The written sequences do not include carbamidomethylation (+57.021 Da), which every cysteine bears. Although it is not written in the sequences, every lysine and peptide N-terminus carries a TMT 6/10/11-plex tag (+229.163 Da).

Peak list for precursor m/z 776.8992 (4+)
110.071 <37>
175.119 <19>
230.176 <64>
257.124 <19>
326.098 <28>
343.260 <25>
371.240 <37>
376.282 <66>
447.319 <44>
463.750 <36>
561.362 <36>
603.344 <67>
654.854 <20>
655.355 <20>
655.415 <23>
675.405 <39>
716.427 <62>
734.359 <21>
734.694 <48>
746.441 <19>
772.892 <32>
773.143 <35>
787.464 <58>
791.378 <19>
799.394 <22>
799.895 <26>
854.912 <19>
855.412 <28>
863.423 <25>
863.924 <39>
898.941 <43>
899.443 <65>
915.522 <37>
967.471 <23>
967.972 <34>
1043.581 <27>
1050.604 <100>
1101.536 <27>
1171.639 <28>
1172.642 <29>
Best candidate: LMEIAQQQHAQQQTAGADASANNAK plus a sodium ion in place of a proton (+21.982 Da), site not determined, 90%
Observed mass: 3103.568 Da
Peak annotations: 603.344 b3, 376.282 y1, 899.443 y16 2+ iso1, 716.427 b4, 787.464 b5, 447.319 y2, 898.941 y16 2+, 675.405 y4, 863.924 y15 2+ iso1, 110.071 imm. H, 915.522 b6, 561.362 y3, 967.972 y17 2+ iso1, 1172.642 b8 iso1, 855.412 y15-NH3 2+ iso1, 1171.639 b8, 1043.581 b7, 799.895 y14 2+ iso1, 343.260 b1, 863.423 y15 2+, 967.471 y17 2+, 799.394 y14 2+, 655.355 b9 2+ iso1, 654.854 b9 2+, 257.124 int. QQ, 746.441 y5, 854.912 y15-NH3 2+

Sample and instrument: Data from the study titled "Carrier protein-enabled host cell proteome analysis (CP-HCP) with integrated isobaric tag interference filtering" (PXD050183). The specimen is from Escherichia coli. Experimental condition: strain: DH5-alpha; material: cell lysate digest; medium: LB broth. Protease used: trypsin. These are HCD spectra acquired on Orbitrap Fusion.